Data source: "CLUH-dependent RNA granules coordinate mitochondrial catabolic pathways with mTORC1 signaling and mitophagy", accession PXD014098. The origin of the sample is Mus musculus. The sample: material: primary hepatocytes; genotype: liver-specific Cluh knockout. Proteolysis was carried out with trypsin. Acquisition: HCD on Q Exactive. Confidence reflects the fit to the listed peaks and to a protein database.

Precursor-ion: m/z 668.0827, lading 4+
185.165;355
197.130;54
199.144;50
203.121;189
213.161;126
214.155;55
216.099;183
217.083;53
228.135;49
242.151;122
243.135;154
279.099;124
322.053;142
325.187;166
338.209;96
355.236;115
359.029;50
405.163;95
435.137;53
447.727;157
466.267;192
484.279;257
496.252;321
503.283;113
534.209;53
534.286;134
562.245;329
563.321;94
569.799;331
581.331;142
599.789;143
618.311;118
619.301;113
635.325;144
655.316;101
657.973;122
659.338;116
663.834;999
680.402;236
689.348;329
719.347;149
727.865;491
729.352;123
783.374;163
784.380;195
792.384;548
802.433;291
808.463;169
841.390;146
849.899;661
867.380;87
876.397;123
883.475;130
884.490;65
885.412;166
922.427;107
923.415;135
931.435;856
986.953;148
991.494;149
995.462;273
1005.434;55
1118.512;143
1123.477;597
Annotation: 534.286 y9 2+ | 569.799 y10 2+ +A | 635.325 y11 2+ +M | 663.834 y12 2+ +G | 727.865 y13 2+ +Q | 792.384 y14 2+ +E | 849.899 y15 2+ +D | 931.435 y16 2+ +Y | 995.462 y17 2+ +Q | 729.352 y19 3+ +PV | 242.151 b2 +QL | 355.236 b3 +I | 484.279 b4 +E | 581.331 b5 +P | 680.402 b6 +V | 808.463 b7 +Q | 655.316 y12-NH3 2+ | 719.347 y13-NH3 2+ | 783.374 y14-H2O 2+ | 841.390 y15-NH3 2+ | 922.427 y16-H2O 2+ | 986.953 y17-NH3 2+ | 338.209 b3-NH3 | 466.267 b4-H2O | 563.321 b5-H2O | 214.155 a2 | 197.130 PV internal | 217.083 SE internal | 228.135 VQ internal | 243.135 IE internal | 279.099 YD internal | 325.187 PVQ internal | 405.163 STSE internal
Top hit: QLIEPVQYDEQGMAFSTSEGRRK 99%
Elemental formula: C114H181N33O39S
Matched intensity: 59%
Cleavages seen: 13 of 22
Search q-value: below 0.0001
From protein: Small ribosomal subunit protein uS9m (Mrps9, Q9D7N3)
Protein positions: 249-271
Measured neutral mass: 2668.302 Da